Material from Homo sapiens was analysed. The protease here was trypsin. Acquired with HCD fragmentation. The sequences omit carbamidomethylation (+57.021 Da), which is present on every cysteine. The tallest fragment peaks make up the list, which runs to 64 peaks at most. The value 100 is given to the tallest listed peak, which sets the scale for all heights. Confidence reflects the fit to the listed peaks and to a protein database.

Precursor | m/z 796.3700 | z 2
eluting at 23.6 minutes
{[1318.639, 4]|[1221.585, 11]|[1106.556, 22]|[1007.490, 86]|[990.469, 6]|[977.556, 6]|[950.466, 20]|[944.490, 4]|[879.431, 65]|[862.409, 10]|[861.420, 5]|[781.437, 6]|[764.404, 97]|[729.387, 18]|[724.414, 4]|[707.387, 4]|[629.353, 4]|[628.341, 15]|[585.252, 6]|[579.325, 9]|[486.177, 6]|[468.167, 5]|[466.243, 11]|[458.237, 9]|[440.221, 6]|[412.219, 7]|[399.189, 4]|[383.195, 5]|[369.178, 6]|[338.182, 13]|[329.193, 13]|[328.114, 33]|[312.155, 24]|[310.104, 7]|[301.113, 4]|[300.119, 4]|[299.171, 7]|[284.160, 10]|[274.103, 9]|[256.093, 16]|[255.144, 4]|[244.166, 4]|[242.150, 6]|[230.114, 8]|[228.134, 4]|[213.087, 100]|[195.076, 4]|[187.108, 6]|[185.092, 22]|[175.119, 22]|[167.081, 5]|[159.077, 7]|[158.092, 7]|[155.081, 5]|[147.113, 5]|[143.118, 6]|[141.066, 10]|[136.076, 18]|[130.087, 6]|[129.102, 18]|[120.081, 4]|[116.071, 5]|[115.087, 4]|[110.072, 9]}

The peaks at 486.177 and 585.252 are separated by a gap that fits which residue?
A residue mass of 99.068, that of valine (V), matches the observed gap of 99.075.

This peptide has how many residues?
15 residues long.

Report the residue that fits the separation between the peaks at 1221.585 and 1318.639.
A gap of 97.054 fits proline (P), residue mass 97.053.

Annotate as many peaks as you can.
175.119 is y1, 338.182 is y2, 466.243 is y3, 579.325 is y4, 707.387 is y5, 764.404 is y6, 879.431 is y7, 440.221 is y7++, 950.466 is y8, 1007.490 is y9, 1106.556 is y10, 1221.585 is y11, 1318.639 is y12, 159.077 is b2, 274.103 is b3, 486.177 is b5, 585.252 is b6, 158.092 is y1-NH3, 862.409 is y7-NH3, 990.469 is y9-NH3, 141.066 is b2-H2O, 256.093 is b3-H2O, 468.167 is b5-H2O, 185.092 is DP-CO internal, 213.087 is DP internal, 228.134 is VGA internal, 242.150 is QL internal, 299.171 is GQL internal, 300.119 is SDP internal, 301.113 is N(deam)GQ internal, 312.155 is PDV internal, 328.114 is DPD internal, 369.178 is PDVG internal, 136.076 is Y immonium

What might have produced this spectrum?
{"ASDPDVGAN(deam)GQLQYR": 0.99}

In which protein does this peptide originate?
Protocadherin-16 (DCHS1, Q96JQ0), residues 1774 to 1788.